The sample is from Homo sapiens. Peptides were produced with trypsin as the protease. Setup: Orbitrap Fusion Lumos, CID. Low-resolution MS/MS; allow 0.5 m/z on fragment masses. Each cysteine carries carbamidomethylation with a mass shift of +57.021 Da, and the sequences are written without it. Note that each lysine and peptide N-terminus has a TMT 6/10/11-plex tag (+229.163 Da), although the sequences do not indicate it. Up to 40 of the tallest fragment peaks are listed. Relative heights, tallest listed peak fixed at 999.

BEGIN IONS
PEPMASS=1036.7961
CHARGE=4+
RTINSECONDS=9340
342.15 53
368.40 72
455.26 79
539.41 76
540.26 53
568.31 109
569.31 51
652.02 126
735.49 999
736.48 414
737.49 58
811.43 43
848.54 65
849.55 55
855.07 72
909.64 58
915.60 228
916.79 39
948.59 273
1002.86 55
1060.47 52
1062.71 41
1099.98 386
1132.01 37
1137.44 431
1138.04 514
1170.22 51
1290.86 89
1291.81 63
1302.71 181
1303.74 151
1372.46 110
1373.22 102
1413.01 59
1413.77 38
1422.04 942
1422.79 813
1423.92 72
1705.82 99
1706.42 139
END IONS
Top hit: LVYVCDPVLGDKWDGEGSMYVPEDLLPVYK
Probability: 90%
Mods: only the fixed ones
Elemental formula: C183[13C]12H298N37[15N]3O54S2
Calculated mass: 4143.1557 Da
Error: -0.1 ppm
Matched intensity: 47%
Backbone bonds with an ion: 8 of 29
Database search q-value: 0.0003
Source protein: Pyridoxal kinase (PDXK, O00764)
Location: 108-137
Precursor neutral mass: 4143.155 Da
Order taken from the database: L1-K12, D14-M19, P22-L25, P27-V28, Y29-K30
Labelled peaks:
y4 735.49
b21^2 1422.04
y4 M+1 736.48
y9 1302.71
y9 M+1 1303.74
y9^2 652.02
b20^2 1372.46
b26^2 1705.82
b19^2 1290.86
y2 539.41
y4^2 368.40
y5 848.54
b12^2 909.64
b13^2 1002.86